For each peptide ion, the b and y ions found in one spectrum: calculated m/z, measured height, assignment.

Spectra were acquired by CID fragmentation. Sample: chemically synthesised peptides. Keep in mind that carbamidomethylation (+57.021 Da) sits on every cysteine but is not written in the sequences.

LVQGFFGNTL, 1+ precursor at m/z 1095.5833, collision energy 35
mz:964.489 | i:100 | ion:b9
mz:883.431 | i:69 | ion:y8
mz:863.441 | i:46 | ion:b8
mz:692.377 | i:36 | ion:b6
mz:551.282 | i:24 | ion:y5
mz:755.372 | i:21 | ion:y7
mz:749.398 | i:18 | ion:b7
mz:545.308 | i:9 | ion:b5
mz:698.351 | i:8 | ion:y6
mz:404.214 | i:2 | ion:y4
mz:982.499 | i:2 | ion:y9
mz:398.240 | i:1 | ion:b4

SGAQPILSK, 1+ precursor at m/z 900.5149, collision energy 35
mz:557.366 | i:100 | ion:y5
mz:667.377 | i:45 | ion:b7
mz:754.409 | i:23 | ion:b8
mz:554.293 | i:19 | ion:b6
mz:347.229 | i:11 | ion:y3
mz:756.461 | i:6 | ion:y7
mz:344.156 | i:4 | ion:b4
mz:441.209 | i:2 | ion:b5
mz:685.424 | i:2 | ion:y6
mz:460.313 | i:1 | ion:y4
mz:813.483 | i:1 | ion:y8

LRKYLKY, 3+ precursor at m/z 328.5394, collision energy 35
mz:401.769 | i:100 | ion:b6²⁺
mz:135.600 | i:59 | ion:b2²⁺
mz:293.665 | i:22 | ion:y4²⁺
mz:398.287 | i:22 | ion:b3
mz:281.179 | i:21 | ion:b4²⁺
mz:423.260 | i:19 | ion:y3
mz:182.081 | i:16 | ion:y1
mz:310.176 | i:14 | ion:y2
mz:435.763 | i:14 | ion:y6²⁺
mz:199.647 | i:11 | ion:b3²⁺
mz:674.435 | i:10 | ion:b5
mz:270.192 | i:8 | ion:b2
mz:337.721 | i:4 | ion:b5²⁺
mz:357.713 | i:4 | ion:y5²⁺
mz:586.324 | i:4 | ion:y4
mz:212.134 | i:2 | ion:y3²⁺
mz:561.351 | i:2 | ion:b4
mz:155.592 | i:1 | ion:y2²⁺

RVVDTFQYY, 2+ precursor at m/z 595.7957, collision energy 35
mz:505.259 | i:100 | ion:b8²⁺
mz:846.447 | i:86 | ion:b7
mz:345.145 | i:54 | ion:y2
mz:1009.510 | i:38 | ion:b8
mz:718.388 | i:13 | ion:b6
mz:423.727 | i:10 | ion:b7²⁺
mz:182.081 | i:9 | ion:y1
mz:473.203 | i:7 | ion:y3
mz:571.320 | i:7 | ion:b5
mz:355.245 | i:6 | ion:b3
mz:836.346 | i:4 | ion:y6
mz:470.272 | i:3 | ion:b4
mz:620.271 | i:3 | ion:y4
mz:359.698 | i:2 | ion:b6²⁺
mz:721.319 | i:2 | ion:y5

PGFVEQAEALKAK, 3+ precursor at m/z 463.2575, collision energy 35
mz:530.261 | i:100 | ion:b5
mz:659.409 | i:60 | ion:y6
mz:645.856 | i:51 | ion:y12²⁺
mz:730.446 | i:38 | ion:y7
mz:401.218 | i:37 | ion:b4
mz:658.320 | i:32 | ion:b6
mz:617.346 | i:26 | ion:y11²⁺
mz:365.727 | i:19 | ion:y7²⁺
mz:729.357 | i:18 | ion:b7
mz:494.277 | i:17 | ion:y9²⁺
mz:621.330 | i:16 | ion:b12²⁺
mz:265.687 | i:13 | ion:y5²⁺
mz:346.245 | i:12 | ion:y3
mz:429.756 | i:12 | ion:y8²⁺
mz:858.504 | i:12 | ion:y8
mz:173.626 | i:11 | ion:y3²⁺
mz:302.150 | i:11 | ion:b3
mz:330.208 | i:11 | ion:y6²⁺
mz:543.811 | i:10 | ion:y10²⁺
mz:218.150 | i:9 | ion:y2
mz:155.081 | i:6 | ion:b2
mz:147.113 | i:3 | ion:y1
mz:585.811 | i:3 | ion:b11²⁺
mz:929.436 | i:3 | ion:b9
mz:1042.520 | i:3 | ion:b10
mz:230.168 | i:2 | ion:y4²⁺
mz:987.547 | i:2 | ion:y9

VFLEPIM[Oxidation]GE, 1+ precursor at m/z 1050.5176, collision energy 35
mz:562.254 | i:100 | ion:y5
mz:903.464 | i:32 | ion:b8
mz:846.443 | i:30 | ion:b7
mz:804.381 | i:15 | ion:y7
mz:699.408 | i:11 | ion:b6
mz:691.297 | i:10 | ion:y6
mz:352.117 | i:5 | ion:y3
mz:951.449 | i:4 | ion:y8
mz:465.201 | i:2 | ion:y4
mz:489.271 | i:2 | ion:b4
mz:586.324 | i:2 | ion:b5

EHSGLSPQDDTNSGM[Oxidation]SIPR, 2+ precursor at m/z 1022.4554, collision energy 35
mz:1433.633 | i:100 | ion:y13
mz:978.467 | i:51 | ion:y9
mz:1093.494 | i:36 | ion:y10
mz:1520.665 | i:36 | ion:y14
mz:889.405 | i:29 | ion:y17²⁺
mz:951.417 | i:25 | ion:b9
mz:611.278 | i:18 | ion:b6
mz:717.320 | i:17 | ion:y13²⁺
mz:1066.444 | i:15 | ion:b10
mz:1208.521 | i:15 | ion:y11
mz:1690.770 | i:14 | ion:y16
mz:524.246 | i:12 | ion:b5
mz:877.420 | i:11 | ion:y8
mz:1777.802 | i:10 | ion:y17
mz:676.345 | i:8 | ion:y6
mz:760.836 | i:8 | ion:y14²⁺
mz:763.377 | i:8 | ion:y7
mz:472.288 | i:6 | ion:y4
mz:385.256 | i:4 | ion:y3
mz:836.390 | i:4 | ion:b8
mz:935.400 | i:4 | ion:b18²⁺
mz:957.934 | i:4 | ion:y18²⁺
mz:1167.491 | i:4 | ion:b11
mz:1336.580 | i:4 | ion:y12
mz:619.323 | i:3 | ion:y5
mz:817.378 | i:3 | ion:y15²⁺
mz:845.889 | i:3 | ion:y16²⁺
mz:1281.534 | i:3 | ion:b12
mz:1368.566 | i:3 | ion:b13
mz:1633.749 | i:3 | ion:y15
mz:1772.739 | i:3 | ion:b17
mz:354.141 | i:1 | ion:b3
mz:547.251 | i:1 | ion:y10²⁺
mz:584.249 | i:1 | ion:b11²⁺
mz:1572.623 | i:1 | ion:b15

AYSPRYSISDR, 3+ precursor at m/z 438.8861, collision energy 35
mz:540.775 | i:100 | ion:y9²⁺
mz:235.108 | i:22 | ion:b2
mz:497.259 | i:16 | ion:y8²⁺
mz:377.178 | i:7 | ion:y3
mz:322.140 | i:4 | ion:b3
mz:622.307 | i:3 | ion:y10²⁺
mz:469.740 | i:1 | ion:b8²⁺
mz:490.262 | i:1 | ion:y4

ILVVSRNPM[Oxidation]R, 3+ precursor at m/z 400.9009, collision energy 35
mz:487.764 | i:100 | ion:y8²⁺
mz:227.175 | i:24 | ion:b2
mz:438.229 | i:23 | ion:y7²⁺
mz:544.306 | i:15 | ion:y9²⁺
mz:388.695 | i:6 | ion:y6²⁺
mz:326.244 | i:5 | ion:b3
mz:391.748 | i:2 | ion:b7²⁺
mz:334.726 | i:1 | ion:b6²⁺

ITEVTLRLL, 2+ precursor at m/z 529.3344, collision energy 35
mz:463.787 | i:100 | ion:b8²⁺
mz:813.483 | i:49 | ion:b7
mz:615.419 | i:47 | ion:y5
mz:843.530 | i:44 | ion:y7
mz:514.371 | i:32 | ion:y4
mz:714.487 | i:23 | ion:y6
mz:407.245 | i:21 | ion:b7²⁺
mz:926.567 | i:21 | ion:b8
mz:443.250 | i:20 | ion:b4
mz:401.287 | i:17 | ion:y3
mz:472.792 | i:17 | ion:y8²⁺
mz:245.186 | i:16 | ion:y2
mz:215.139 | i:12 | ion:b2
mz:344.182 | i:9 | ion:b3
mz:422.269 | i:9 | ion:y7²⁺
mz:657.382 | i:7 | ion:b6
mz:944.578 | i:6 | ion:y8
mz:357.747 | i:4 | ion:y6²⁺
mz:544.298 | i:4 | ion:b5

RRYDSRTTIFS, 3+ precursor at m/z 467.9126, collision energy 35
mz:296.154 | i:100 | ion:b4²⁺
mz:575.310 | i:38 | ion:b9²⁺
mz:811.431 | i:29 | ion:y7
mz:648.844 | i:21 | ion:b10²⁺
mz:253.118 | i:13 | ion:y2
mz:545.264 | i:9 | ion:y9²⁺
mz:417.720 | i:4 | ion:b6²⁺
mz:518.768 | i:4 | ion:b8²⁺
mz:313.210 | i:3 | ion:b2
mz:591.300 | i:3 | ion:b4
mz:724.399 | i:3 | ion:y6
mz:157.108 | i:1 | ion:b2²⁺
mz:238.640 | i:1 | ion:b3²⁺
mz:362.703 | i:1 | ion:y6²⁺

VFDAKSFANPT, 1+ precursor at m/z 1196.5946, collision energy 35
mz:980.484 | i:100 | ion:b9
mz:866.441 | i:42 | ion:b8
mz:835.431 | i:34 | ion:y8
mz:1077.536 | i:18 | ion:b10
mz:795.404 | i:16 | ion:b7
mz:648.335 | i:10 | ion:b6
mz:764.394 | i:7 | ion:y7
mz:433.208 | i:6 | ion:b4
mz:561.303 | i:6 | ion:b5
mz:950.458 | i:5 | ion:y9
mz:362.171 | i:3 | ion:b3
mz:636.299 | i:2 | ion:y6
mz:549.267 | i:1 | ion:y5